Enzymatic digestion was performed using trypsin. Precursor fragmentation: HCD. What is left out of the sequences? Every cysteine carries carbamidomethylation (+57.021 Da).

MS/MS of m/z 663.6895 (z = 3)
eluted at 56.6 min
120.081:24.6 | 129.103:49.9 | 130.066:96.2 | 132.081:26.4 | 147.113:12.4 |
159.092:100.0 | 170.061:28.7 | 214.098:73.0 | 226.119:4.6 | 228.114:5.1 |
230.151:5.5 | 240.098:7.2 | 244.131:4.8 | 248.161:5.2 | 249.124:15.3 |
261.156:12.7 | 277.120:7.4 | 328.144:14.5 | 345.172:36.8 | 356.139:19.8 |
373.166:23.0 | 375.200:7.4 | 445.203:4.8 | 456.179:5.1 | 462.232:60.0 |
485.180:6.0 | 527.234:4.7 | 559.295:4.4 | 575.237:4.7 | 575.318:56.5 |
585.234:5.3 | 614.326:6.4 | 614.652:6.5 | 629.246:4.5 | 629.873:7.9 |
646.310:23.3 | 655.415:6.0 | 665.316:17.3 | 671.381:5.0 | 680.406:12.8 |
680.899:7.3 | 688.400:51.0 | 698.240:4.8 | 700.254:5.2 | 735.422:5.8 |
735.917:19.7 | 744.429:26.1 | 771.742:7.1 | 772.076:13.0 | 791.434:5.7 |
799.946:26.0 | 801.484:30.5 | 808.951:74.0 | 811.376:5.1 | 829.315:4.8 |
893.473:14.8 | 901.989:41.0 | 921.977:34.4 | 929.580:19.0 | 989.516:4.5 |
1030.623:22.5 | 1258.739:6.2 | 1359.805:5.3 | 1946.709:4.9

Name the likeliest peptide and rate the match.
WWEQTDLTKLIISNNK
Confidence: 99%

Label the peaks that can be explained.
y(1)-H2O 129.10 | y(1) 147.11 | immonium W 159.09 | internal-TK 230.15 | y(2)-NH3 244.13 | y(2) 261.16 | a(2) 345.17 | b(2) 373.17 | y(3) 375.20 | y(4)-NH3 445.20 | y(4) 462.23 | y(5) 575.32 | y(11) 2+ 629.87 | y(6)-NH3 671.38 | y(6) 688.40 | y(13)-H2O 2+ 735.42 | y(13)-NH3 2+ 735.92 | y(13) 2+ 744.43 | y(14)-H2O 2+ 799.95 | y(7) 801.48 | y(14) 2+ 808.95 | b(6)-NH3 829.32 | y(15)-NH3 2+ 893.47 | y(15) 2+ 901.99 | b(15) 2+ 921.98 | y(8) 929.58 | y(9) 1030.62 | y(11) 1258.74

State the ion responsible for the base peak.
The ion at m/z 159.092 is immonium W, corresponding to the immonium ion of tryptophan.

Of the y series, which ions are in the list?
y1, y2, y3, y4, y5, y6, y7, y8, y9, y11, y13, y14 and y15.

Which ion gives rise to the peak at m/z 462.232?
The annotation at m/z 462.232 is y(4), which stands for the last 4 residues (SNNK), charge 1+.